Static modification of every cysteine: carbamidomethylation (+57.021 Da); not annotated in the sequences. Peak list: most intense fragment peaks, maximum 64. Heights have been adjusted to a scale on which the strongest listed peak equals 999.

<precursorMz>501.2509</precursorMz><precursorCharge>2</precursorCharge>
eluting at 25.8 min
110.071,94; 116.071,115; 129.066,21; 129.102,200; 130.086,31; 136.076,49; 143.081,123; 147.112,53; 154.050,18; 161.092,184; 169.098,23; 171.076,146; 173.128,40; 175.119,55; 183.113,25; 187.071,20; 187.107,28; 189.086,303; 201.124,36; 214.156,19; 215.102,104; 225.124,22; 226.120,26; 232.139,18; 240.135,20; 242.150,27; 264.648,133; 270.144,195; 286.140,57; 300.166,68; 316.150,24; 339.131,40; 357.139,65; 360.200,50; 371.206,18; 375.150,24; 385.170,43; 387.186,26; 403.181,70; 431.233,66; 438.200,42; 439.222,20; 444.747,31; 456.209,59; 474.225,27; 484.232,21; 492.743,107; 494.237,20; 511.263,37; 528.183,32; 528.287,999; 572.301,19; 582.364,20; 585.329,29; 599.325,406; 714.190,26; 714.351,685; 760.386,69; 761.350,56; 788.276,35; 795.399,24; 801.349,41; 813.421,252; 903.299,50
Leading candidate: STVDAPAGAGR [99%]
Mods: none
Formula: C40H68N14O16
Monoisotopic mass: 1000.4938 Da
Matched intensity: 75%
Bond coverage: 8 of 10
Observed mass: 1000.487 Da
Order not fixed by the main ion series: S1-T2, G8-A9
Ions assigned:
175.119,y1
232.139,y2
360.200,y4
431.233,y5
528.287,y6
264.648,y6^2
599.325,y7
300.166,y7^2
714.351,y8
813.421,y9
189.086,b2
403.181,b4
511.263,y6-NH3
171.076,b2-H2O
270.144,b3-H2O
385.170,b4-H2O
456.209,b5-H2O
161.092,a2
492.743,prec-NH3^2
129.066,internal AG
169.098,internal AP
173.128,internal TV-CO
183.113,internal TV-H2O
187.071,internal DA
187.107,internal VD-CO
201.124,internal TV
215.102,internal VD
226.120,internal PAG
240.135,internal APA
286.140,internal VDA
316.150,internal TVD
387.186,internal TVDA

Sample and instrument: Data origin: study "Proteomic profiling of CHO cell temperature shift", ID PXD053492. The sample was sourced from Cricetulus griseus. Recorded for this sample: strain: CHO-K1 (monoclonal antibody producing); material: cells; medium: SFM-II; treatment: 37 °C (no shift). The peptides come from proteins digested with trypsin. Instrument and fragmentation method: Orbitrap Eclipse, HCD.